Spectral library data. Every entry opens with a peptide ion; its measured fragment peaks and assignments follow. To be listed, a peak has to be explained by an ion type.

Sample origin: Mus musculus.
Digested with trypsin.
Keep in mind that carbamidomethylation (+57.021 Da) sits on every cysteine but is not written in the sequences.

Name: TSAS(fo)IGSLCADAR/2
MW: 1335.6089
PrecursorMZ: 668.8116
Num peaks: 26
131.0817 3 internal SA-CO
158.0917 2 y1-NH3
159.0765 5 internal SA
161.0918 18 a2
171.0763 26 b2-H2O
175.1189 14 y1
183.1131 3 internal SL-H2O
187.0707 2 internal AS(fo)
189.0869 22 b2
201.1226 2 internal SL
242.1131 21 b3-H2O
246.1556 39 y2
260.1239 3 b3
361.1853 4 y3
375.1519 5 b4
432.2204 5 y4
592.2499 21 y5
705.3349 15 y6
792.3661 25 y7
831.3785 5 y8-H2O
832.3597 3 y8-NH3
849.3867 100 y8
962.4705 19 y9
1059.4847 5 y10-H2O
1077.4991 27 y10
1148.5358 19 y11
Assignment confidence: good